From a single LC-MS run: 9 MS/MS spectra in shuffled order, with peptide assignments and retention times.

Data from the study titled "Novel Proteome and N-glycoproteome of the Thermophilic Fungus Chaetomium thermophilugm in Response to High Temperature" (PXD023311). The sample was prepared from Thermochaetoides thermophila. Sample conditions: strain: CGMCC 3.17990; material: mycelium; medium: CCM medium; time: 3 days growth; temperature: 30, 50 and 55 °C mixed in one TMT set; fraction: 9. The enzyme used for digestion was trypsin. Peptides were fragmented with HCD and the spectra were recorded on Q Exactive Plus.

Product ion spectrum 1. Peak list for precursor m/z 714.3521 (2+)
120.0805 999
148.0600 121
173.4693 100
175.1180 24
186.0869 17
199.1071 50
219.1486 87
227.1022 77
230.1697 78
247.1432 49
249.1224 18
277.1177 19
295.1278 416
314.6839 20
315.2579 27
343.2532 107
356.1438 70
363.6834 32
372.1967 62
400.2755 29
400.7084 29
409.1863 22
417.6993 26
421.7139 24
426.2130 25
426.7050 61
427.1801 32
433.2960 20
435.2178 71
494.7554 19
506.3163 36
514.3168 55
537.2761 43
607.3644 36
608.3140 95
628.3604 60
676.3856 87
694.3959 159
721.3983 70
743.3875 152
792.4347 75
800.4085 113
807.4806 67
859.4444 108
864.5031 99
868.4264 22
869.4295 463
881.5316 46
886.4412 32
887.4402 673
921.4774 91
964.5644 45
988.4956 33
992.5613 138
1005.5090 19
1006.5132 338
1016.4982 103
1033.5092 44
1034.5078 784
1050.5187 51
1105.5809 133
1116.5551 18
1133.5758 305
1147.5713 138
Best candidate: [+229.1629]-IGNNN[+0.9840]GSFVFE (almost certain)
Assignments:
120.0805: F immonium
148.0600: y1
219.1486: int. FV-CO
230.1697: whole tag
247.1432: int. FV
277.1177: y2-H2O
295.1278: y2
315.2579: a1
343.2532: b1
400.2755: b2
514.3168: b3
628.3604: b4
743.3875: b5
800.4085: b6
859.4444: a7
869.4295: b7-H2O
887.4402: b7
1006.5132: a8
1016.4982: b8-H2O
1034.5078: b8
1105.5809: a9
1116.5551: b9-NH3
1133.5758: b9
Elution time: 30.3 minutes

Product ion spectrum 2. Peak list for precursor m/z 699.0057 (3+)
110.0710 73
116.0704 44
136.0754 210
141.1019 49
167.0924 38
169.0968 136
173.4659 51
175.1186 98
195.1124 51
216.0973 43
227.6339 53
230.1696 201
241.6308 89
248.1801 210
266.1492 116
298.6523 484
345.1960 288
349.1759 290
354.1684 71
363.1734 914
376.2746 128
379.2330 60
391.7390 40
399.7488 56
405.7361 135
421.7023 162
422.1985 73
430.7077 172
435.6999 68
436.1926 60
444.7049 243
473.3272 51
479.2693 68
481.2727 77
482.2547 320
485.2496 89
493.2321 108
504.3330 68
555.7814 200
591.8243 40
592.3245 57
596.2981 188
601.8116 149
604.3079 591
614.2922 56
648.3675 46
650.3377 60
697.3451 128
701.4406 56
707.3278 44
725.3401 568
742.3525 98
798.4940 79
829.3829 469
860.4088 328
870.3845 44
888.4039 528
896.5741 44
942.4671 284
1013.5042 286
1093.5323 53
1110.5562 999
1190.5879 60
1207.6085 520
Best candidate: [+229.1629]-N[+0.9840]HNEYPPAISQEFYR (almost certain)
Assignments:
110.0710: H immonium
136.0754: Y immonium
141.1019: int. PA-CO
169.0968: int. PA
175.1186: y1
195.1124: int. PP
216.0973: int. SQ
230.1696: whole tag
241.6308: b2++
266.1492: int. PPA
298.6523: b3++
345.1960: b1
354.1684: b4-H2O++
363.1734: b4++
379.2330: int. PPAI
435.6999: b5-H2O++
436.1926: b5-NH3++
444.7049: b5++
482.2547: b2
485.2496: y3
493.2321: b6++
555.7814: y9++
596.2981: b3
604.3079: y10++
614.2922: y4
697.3451: a4
707.3278: b4-H2O
725.3401: b4
742.3525: y5
829.3829: y6
860.4088: a5
870.3845: b5-H2O
888.4039: b5
942.4671: y7
1013.5042: y8
1093.5323: y9-NH3
1110.5562: y9
1190.5879: y10-NH3
1207.6085: y10
Elution time: 21.4 minutes

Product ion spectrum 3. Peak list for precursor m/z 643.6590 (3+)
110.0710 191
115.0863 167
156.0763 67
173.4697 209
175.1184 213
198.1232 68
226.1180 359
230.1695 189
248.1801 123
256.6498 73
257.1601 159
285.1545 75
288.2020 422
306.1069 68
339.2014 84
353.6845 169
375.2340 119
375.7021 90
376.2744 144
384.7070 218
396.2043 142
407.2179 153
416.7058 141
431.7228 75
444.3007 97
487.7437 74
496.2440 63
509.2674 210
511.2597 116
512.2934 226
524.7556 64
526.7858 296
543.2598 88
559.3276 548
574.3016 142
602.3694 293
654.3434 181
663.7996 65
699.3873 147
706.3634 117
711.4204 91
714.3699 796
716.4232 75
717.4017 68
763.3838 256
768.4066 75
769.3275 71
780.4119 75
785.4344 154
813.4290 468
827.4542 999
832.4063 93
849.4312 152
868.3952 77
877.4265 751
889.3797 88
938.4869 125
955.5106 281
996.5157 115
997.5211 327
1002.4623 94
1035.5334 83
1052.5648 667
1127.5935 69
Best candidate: [+229.1629]-TLDM[+15.9949]GNPQLAMHSIR (highly likely)
Assignments:
110.0710: H immonium
175.1184: y1
198.1232: int. PQ-CO
226.1180: int. PQ
230.1695: whole tag
256.6498: y4++
288.2020: y2
339.2014: int. PQL
375.2340: y3
444.3007: b2
512.2934: y4
526.7858: y9++
559.3276: b3
699.3873: b5-CH4SO
706.3634: b4
714.3699: y6
763.3838: b5
813.4290: b6-CH4SO
827.4542: y7
849.4312: a6
877.4265: b6
938.4869: y8-NH3
955.5106: y8
1035.5334: y9-NH3
1052.5648: y9
Elution time: 17.1 minutes

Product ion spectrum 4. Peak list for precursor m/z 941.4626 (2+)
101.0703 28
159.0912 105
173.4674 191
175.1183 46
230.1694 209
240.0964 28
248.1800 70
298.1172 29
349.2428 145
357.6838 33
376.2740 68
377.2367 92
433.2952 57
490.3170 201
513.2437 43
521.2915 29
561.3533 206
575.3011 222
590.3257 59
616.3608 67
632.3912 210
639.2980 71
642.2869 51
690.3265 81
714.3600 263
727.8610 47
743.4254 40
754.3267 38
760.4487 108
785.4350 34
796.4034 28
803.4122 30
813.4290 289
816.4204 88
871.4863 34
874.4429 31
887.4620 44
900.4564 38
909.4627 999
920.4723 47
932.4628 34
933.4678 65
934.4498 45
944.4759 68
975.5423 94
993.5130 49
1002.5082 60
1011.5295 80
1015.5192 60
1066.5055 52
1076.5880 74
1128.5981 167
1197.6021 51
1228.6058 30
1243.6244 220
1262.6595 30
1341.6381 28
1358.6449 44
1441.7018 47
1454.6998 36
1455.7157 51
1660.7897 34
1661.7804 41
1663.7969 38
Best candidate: [+229.1629]-FM[+15.9949]N[+0.9840]DIAGAPELGSTGR (almost certain)
Assignments:
175.1183: y1
230.1694: whole tag
349.2428: a1
377.2367: b1
575.3011: b3-CH4SO
590.3257: y6
639.2980: b3
690.3265: b4-CH4SO
754.3267: b4
803.4122: b5-CH4SO
816.4204: y8
874.4429: b6-CH4SO
887.4620: y9
909.4627: precursor-CH4SO++
932.4628: precursor-H2O++
944.4759: y10
1002.5082: b8-CH4SO
1015.5192: y11
1066.5055: b8
1128.5981: y12
1228.6058: b10-CH4SO
1243.6244: y13
1341.6381: y14-NH3
1358.6449: y14
Elution time: 22.5 minutes

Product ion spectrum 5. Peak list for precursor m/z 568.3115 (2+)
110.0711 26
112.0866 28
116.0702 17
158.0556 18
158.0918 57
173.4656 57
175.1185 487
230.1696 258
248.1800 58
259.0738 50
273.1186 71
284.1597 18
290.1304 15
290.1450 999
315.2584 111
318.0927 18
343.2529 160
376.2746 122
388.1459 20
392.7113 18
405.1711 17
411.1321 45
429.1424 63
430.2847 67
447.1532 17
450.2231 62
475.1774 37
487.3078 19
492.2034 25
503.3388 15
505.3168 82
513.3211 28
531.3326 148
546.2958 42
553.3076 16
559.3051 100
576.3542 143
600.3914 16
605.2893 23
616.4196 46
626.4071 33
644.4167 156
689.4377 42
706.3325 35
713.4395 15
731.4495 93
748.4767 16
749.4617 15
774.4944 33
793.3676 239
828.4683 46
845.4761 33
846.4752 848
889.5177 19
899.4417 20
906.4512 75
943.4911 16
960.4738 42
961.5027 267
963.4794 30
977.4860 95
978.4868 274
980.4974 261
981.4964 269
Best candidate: [+229.1629]-ISTISDDR (almost certain)
Assignments:
112.0866: R-NH3 immonium
158.0918: y1-NH3
175.1185: y1
230.1696: whole tag
273.1186: y2-NH3
290.1450: y2
315.2584: a1
318.0927: int. SDD
343.2529: b1
388.1459: y3-NH3
405.1711: y3
430.2847: b2
475.1774: y4-NH3
492.2034: y4
503.3388: a3
513.3211: b3-H2O
531.3326: b3
559.3051: precursor-H2O++
605.2893: y5
616.4196: a4
626.4071: b4-H2O
644.4167: b4
706.3325: y6
713.4395: b5-H2O
731.4495: b5
793.3676: y7
828.4683: b6-H2O
846.4752: b6
943.4911: b7-H2O
961.5027: b7
Elution time: 13.9 minutes

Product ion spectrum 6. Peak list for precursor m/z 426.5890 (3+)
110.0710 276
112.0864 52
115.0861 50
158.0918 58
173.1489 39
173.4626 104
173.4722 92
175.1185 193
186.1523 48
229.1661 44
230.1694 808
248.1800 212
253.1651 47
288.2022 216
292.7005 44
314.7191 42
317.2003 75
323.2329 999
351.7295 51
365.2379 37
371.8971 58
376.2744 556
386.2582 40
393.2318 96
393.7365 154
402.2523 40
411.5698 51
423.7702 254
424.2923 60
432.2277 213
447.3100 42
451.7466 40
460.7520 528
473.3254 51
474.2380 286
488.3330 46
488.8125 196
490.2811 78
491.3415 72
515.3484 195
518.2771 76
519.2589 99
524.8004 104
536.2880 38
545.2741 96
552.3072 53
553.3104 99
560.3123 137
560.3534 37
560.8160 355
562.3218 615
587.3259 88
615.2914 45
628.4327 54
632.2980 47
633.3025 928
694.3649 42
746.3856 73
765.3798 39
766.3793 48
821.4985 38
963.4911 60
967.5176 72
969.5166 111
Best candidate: [+229.1629]-SN[+0.9840]SNLRK[+229.1629] (almost certain)
Assignments:
112.0864: R-NH3 immonium
230.1694: whole tag
314.7191: y3-NH3++
317.2003: b1
323.2329: y3++
376.2744: y1
423.7702: y5++
432.2277: b2
451.7466: b6++
515.3484: y2-NH3
519.2589: b3
615.2914: b4-H2O
628.4327: y3-NH3
633.3025: b4
746.3856: b5
Elution time: 8.2 minutes

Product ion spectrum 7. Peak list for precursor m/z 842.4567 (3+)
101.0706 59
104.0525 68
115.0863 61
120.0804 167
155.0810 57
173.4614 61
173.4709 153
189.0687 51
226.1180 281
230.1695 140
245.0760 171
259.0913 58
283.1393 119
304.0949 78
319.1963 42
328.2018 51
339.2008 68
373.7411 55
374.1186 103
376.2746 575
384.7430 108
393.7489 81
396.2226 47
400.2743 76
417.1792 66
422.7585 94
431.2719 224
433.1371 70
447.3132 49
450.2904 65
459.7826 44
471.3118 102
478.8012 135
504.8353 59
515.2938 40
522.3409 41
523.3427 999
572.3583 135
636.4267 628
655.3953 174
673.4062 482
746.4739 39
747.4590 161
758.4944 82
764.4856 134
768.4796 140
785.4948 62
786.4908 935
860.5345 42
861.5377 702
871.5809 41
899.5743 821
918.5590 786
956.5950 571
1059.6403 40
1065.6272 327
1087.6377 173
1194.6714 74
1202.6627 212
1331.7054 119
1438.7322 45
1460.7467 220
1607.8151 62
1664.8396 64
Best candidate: [+229.1629]-GIATTLIGMDEEFGPQLFK[+229.1629] (almost certain)
Assignments:
101.0706: Q immonium
104.0525: M immonium
120.0804: F immonium
155.0810: int. GP
189.0687: int. GM
226.1180: int. PQ
230.1695: whole tag
245.0760: int. DE
259.0913: int. EE
283.1393: int. GPQ
304.0949: int. GMD
339.2008: int. PQL
374.1186: int. DEE
376.2746: y1
396.2226: int. GPQL
400.2743: b2
417.1792: int. IGMD
422.7585: y5-NH3++
431.2719: y5++
433.1371: int. GMDE
459.7826: y6++
471.3118: b3
523.3427: y2
572.3583: b4
636.4267: y3
655.3953: b5-H2O
673.4062: b5
746.4739: y4-H2O
747.4590: y4-NH3
758.4944: a6
764.4856: y4
768.4796: b6-H2O
786.4908: b6
861.5377: y5
871.5809: a7
899.5743: b7
918.5590: y6
956.5950: b8
1059.6403: a9
1065.6272: y7
1087.6377: b9
1194.6714: y8
1202.6627: b10
1331.7054: b11
1438.7322: y10
1460.7467: b12
1607.8151: b13
1664.8396: b14
Elution time: 35.9 minutes

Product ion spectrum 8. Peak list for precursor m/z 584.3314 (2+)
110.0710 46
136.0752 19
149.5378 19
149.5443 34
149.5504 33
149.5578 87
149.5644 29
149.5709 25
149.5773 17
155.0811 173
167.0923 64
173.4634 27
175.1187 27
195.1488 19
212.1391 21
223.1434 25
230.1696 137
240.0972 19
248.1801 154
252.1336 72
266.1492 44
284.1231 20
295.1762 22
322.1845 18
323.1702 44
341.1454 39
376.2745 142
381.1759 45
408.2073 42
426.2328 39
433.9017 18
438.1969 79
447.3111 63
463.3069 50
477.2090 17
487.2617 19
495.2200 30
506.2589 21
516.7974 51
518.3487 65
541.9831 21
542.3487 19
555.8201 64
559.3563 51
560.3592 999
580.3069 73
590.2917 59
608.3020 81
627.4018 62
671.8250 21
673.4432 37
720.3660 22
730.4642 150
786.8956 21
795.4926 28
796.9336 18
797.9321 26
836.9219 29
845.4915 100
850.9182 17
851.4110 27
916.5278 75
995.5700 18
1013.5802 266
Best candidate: GPPADGIPSK[+229.1629] (almost certain)
Assignments:
155.0811: b2
230.1696: whole tag
252.1336: b3
266.1492: int. PPA
284.1231: int. PAD
295.1762: a4
323.1702: b4
341.1454: int. PADG
376.2745: y1
381.1759: int. PPAD
438.1969: b5
463.3069: y2
477.2090: b6-H2O
495.2200: b6
542.3487: y3-H2O
555.8201: y9++
560.3592: y3
580.3069: a7
590.2917: b7-H2O
608.3020: b7
673.4432: y4
730.4642: y5
845.4915: y6
916.5278: y7
995.5700: y8-H2O
1013.5802: y8
Elution time: 12.4 minutes

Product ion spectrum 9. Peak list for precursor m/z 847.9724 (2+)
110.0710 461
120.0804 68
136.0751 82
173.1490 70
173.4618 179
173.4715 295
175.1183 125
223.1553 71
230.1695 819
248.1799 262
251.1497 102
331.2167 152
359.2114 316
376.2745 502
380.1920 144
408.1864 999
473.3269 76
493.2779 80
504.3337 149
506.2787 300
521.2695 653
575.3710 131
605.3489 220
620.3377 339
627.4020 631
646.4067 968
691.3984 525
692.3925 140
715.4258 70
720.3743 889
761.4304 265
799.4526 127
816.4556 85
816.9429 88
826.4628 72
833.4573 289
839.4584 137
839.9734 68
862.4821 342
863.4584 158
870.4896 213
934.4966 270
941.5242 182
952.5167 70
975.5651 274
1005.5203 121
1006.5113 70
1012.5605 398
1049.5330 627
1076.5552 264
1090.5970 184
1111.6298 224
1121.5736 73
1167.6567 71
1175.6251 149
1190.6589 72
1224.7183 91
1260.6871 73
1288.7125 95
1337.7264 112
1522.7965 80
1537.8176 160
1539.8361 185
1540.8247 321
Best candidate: [+229.1629]-EFVDITN[+0.9840]AAQK[+229.1629] (almost certain)
Assignments:
120.0804: F immonium
230.1695: whole tag
331.2167: a1
359.2114: b1
376.2745: y1
504.3337: y2
506.2787: b2
575.3710: y3
605.3489: b3
646.4067: y4
720.3743: b4
761.4304: y5
833.4573: b5
839.4584: precursor-NH3++
862.4821: y6
934.4966: b6
975.5651: y7
1049.5330: b7
1090.5970: y8
Elution time: 22.4 minutes